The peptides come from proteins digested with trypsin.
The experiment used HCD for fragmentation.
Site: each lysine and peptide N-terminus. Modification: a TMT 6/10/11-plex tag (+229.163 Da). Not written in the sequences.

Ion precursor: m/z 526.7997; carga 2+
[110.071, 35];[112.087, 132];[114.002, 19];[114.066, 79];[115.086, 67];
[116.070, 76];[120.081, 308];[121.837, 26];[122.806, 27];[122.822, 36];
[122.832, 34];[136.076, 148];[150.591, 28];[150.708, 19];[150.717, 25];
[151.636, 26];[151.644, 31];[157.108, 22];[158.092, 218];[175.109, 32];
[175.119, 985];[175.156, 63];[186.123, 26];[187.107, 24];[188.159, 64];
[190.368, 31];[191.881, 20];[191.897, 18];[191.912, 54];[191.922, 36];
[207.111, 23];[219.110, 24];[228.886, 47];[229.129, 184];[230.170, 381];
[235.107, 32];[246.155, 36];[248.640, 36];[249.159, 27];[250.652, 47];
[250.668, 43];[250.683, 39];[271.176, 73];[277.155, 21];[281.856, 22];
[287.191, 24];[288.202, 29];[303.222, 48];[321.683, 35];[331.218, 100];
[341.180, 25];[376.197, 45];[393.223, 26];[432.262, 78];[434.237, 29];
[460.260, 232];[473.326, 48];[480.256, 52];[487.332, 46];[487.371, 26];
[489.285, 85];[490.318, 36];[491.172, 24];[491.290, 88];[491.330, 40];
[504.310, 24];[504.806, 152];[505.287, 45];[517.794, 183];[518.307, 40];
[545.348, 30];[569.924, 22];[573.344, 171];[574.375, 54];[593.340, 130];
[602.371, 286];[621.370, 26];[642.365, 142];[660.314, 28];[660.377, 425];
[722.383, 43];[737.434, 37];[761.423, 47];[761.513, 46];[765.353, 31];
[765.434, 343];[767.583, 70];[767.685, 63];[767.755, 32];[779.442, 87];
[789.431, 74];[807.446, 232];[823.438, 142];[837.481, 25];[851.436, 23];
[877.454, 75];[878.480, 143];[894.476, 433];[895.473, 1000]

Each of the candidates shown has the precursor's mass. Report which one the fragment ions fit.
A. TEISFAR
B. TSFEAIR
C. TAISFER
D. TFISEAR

(A)
Matching the b and y ions to the spectrum gives 12 for A, 5 for B, 5 for C and 6 for D.

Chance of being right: 0.99
Fragment matches: {"y1": 175.119, "y2": 246.155, "y3": 393.223, "y4": 480.256, "y5": 593.340, "y6": 722.383, "b1": 331.218, "b2": 460.260, "b3": 573.344, "b4": 660.377, "b5": 807.446, "b6": 878.480, "y1-H2O": 157.108, "y1-NH3": 158.092, "y2-NH3": 229.129, "y3-NH3": 376.197, "b4-H2O": 642.365, "b5-H2O": 789.431, "a1": 303.222, "a2": 432.262, "a3": 545.348, "parent-H2O++": 517.794, "int(SF-CO)": 207.111, "int(SF)": 235.107, "immonium R-NH3": 112.087, "immonium F": 120.081, "whole tag": 230.170}